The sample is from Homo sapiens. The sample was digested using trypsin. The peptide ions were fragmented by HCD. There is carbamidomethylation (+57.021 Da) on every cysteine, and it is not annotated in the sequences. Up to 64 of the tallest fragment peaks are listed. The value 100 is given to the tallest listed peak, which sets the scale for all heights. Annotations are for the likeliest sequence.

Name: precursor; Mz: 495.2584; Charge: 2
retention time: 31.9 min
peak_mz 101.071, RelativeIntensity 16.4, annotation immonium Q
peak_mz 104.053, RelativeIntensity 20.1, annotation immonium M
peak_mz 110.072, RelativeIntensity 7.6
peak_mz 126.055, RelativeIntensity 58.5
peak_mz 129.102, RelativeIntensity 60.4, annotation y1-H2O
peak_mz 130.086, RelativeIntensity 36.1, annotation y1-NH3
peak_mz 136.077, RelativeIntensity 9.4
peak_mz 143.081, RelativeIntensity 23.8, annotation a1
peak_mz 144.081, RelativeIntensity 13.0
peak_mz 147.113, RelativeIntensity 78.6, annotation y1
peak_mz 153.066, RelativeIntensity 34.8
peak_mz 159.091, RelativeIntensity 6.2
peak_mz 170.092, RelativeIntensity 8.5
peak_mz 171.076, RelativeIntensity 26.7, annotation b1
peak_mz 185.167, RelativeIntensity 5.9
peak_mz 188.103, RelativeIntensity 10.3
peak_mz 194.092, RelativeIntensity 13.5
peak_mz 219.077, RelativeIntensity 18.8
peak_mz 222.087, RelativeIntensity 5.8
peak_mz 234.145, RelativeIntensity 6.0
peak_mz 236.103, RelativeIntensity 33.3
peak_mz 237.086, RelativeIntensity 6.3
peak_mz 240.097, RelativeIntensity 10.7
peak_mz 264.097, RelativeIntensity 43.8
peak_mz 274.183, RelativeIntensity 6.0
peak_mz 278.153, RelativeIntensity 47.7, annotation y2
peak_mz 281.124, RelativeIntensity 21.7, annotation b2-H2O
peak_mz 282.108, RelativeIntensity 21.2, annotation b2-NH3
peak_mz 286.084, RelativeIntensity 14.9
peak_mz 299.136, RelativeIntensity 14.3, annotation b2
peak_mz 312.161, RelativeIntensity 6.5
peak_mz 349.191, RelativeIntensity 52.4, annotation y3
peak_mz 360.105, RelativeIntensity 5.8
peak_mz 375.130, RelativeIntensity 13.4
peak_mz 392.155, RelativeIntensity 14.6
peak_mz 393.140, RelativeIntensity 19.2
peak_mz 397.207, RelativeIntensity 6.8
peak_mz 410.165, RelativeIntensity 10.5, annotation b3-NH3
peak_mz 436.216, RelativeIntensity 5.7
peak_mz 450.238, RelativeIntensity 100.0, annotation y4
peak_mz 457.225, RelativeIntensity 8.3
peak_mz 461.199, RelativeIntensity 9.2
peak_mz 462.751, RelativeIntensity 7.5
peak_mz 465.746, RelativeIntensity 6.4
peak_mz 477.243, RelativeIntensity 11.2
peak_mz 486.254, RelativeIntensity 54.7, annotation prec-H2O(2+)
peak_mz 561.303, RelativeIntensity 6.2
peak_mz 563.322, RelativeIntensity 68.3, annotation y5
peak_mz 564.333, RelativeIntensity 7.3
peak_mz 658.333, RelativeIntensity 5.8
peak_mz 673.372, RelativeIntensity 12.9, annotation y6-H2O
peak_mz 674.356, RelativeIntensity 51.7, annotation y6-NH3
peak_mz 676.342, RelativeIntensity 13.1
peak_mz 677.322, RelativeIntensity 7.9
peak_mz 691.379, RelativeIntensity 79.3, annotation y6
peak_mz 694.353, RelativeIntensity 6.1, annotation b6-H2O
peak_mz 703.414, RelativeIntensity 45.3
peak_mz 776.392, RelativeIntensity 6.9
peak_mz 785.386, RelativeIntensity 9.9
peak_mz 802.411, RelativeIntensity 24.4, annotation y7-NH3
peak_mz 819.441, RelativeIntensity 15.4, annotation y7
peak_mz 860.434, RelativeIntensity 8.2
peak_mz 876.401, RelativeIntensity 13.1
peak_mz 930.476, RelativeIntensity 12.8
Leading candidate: (+42.01)-QQQLTAMK
Match probability: 99%
Molecular formula: C41H72N12O14S
Matched intensity: 60%
Backbone bonds with an ion: 7 of 7
Neutral mass: 988.502 Da